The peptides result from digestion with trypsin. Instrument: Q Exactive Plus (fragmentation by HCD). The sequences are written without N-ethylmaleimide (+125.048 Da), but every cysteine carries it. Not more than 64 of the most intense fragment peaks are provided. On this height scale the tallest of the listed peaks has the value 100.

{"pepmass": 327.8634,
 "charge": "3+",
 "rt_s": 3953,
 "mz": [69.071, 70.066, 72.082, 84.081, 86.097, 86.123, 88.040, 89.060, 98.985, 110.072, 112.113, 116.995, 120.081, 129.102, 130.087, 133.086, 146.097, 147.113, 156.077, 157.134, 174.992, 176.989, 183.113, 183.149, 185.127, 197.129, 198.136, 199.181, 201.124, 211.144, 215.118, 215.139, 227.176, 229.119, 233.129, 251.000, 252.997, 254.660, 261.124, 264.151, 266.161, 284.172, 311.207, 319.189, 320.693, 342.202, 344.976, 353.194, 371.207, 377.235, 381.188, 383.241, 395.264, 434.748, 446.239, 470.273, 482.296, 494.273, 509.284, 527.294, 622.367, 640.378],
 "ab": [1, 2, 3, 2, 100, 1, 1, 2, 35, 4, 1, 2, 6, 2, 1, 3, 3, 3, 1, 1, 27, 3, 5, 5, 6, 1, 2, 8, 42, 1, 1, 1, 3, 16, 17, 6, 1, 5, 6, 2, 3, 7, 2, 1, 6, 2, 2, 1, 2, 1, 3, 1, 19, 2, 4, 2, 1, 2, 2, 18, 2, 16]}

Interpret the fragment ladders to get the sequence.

The neutral mass calculated from the precursor m/z 327.8634 and charge 3+ is 980.568 Da.

y ladder, read from the C-terminal end, beginning with water plus a proton (19.018):
y1 147.113: +128.095 = K
y2 284.172: +137.059 = H
y3 383.241: +99.069 = V
y4 470.273: +87.032 = S
y5 527.294: +57.021 = G
y6 640.378: +113.084 = L/I
The whole peptide (MH+) lies 341.20 above the last y ion, matching a gap (residues unknown)

b series, N-terminal end first, starting from the mass of a proton (1.007):
b2 229.119: +228.112 = a gap (could be D + L/I, or E + V, or M + P, in either order)
b3 342.202: +113.083 = L/I

Partial sequence: <228.112>LLGSVHK. L stands for leucine or isoleucine, which have the same mass.

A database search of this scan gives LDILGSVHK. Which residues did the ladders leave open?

228.112 = LD (calculated 228.111)
Its calculated mass is 980.565 Da, and the precursor gives 980.568.

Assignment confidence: confident, 99%
Annotation: 72.082: immonium V, 84.081: immonium K-17, 86.097: immonium L/I, 88.040: immonium D, 110.072: immonium H, 129.102: y1-18, 130.087: y1-17, 147.113: y1, 199.181: internal-IL-28, 201.124: a2, 227.176: internal-IL, 229.119: b2, 264.151: y5^2+, 266.161: y2-18, 284.172: y2, 320.693: y6^2+, 342.202: b3, 377.235: y7^2+, 381.188: internal-GSVH, 383.241: y3, 434.748: y8^2+, 470.273: y4, 509.284: y5-18, 527.294: y5, 622.367: y6-18, 640.378: y6